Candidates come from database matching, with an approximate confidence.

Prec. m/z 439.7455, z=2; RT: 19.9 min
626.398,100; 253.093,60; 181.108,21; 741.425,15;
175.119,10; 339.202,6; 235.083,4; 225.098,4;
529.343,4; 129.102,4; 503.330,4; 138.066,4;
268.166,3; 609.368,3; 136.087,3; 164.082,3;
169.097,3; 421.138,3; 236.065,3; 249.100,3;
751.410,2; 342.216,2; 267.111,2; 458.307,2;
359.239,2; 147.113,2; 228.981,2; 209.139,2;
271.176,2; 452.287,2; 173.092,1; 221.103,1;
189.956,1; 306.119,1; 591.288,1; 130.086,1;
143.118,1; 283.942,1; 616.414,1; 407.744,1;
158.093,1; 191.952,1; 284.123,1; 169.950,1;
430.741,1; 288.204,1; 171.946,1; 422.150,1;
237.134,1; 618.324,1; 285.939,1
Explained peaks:
m/z 175.119: y1+ +R
m/z 288.204: y2+ +I
m/z 359.239: y3+ +A
m/z 458.307: y4+ +V
m/z 529.343: y5+ +A
m/z 626.398: y6+ +P
m/z 741.425: y7+ +D
m/z 253.093: b2+ +HD
m/z 591.288: b6+
m/z 158.093: y1-NH3+
m/z 271.176: y2-NH3+
m/z 342.216: y3-NH3+
m/z 609.368: y6-NH3+
m/z 235.083: b2-H2O+
m/z 225.098: a2+
m/z 430.741: prec-H2O++
m/z 169.097: int. PA
m/z 268.166: int. PAV
m/z 284.123: int. DPA
m/z 339.202: int. PAVA
m/z 452.287: int. PAVAI
Potential peptides:
1) HDPAVAIR [99%]
Mods: none; Elemental formula: C38H63N13O11; Calculated monoisotopic mass: 877.4770 Da; Precursor error: -0.6 ppm; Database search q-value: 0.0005; Neutral mass: 877.476 Da

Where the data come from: Recorded for this sample: organism: Metallosphaera javensis and Candidatus Micrarchaeota ARM-1; material: whole cells; treatment: co-culture with symbiont ARM-1. Enzyme used for proteolysis: trypsin. Precursors were fragmented using HCD; instrument: Orbitrap Exploris 480.